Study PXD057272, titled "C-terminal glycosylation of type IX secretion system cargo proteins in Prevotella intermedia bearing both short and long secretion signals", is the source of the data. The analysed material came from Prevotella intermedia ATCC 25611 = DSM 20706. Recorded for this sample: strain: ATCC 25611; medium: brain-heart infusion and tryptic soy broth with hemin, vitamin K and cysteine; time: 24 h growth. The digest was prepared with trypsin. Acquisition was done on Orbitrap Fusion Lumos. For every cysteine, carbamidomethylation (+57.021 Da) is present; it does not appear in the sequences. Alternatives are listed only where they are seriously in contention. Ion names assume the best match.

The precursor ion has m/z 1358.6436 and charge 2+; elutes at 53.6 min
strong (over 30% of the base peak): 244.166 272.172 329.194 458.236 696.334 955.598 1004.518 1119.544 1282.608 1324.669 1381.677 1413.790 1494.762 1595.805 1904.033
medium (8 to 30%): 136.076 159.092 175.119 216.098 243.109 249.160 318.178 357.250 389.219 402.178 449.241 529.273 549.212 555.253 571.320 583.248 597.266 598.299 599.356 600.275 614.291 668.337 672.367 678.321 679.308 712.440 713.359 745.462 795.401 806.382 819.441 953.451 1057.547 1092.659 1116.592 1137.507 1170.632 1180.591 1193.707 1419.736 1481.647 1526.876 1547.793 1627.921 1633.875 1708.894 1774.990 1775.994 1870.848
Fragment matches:
y1: 175.119
y3: 329.194
y4: 458.236
y5: 571.320
y6: 672.367
y7: 819.441
y9: 1004.518
y10: 1119.544
y11: 1282.608
y12: 1381.677
y13: 1494.762
y14: 1595.805
y15: 1708.894
b2: 216.098
b3: 402.178
b4: 549.212
immonium Y: 136.076
immonium W: 159.092
Ranking:
1) SQWM(+15.99)SENELTLVYDGQFTLEPGR (90%)
Mass error: +8.8 ppm | Intensity explained: 40% | Bonds covered: 16 of 22 | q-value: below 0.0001 | Precursor neutral mass: 2715.273 Da
Probably mixed in: VSNQGNLVEFTLGYTHPIFLQLPK [z=2] - y2 244.166, y3 357.250, b6 600.275, b7 713.359, y6 745.462, y8 955.598, y9 1092.659, y10 1193.707, y12 1413.790, y13 1526.876, y14 1627.921, y15 1774.990, y16 1904.033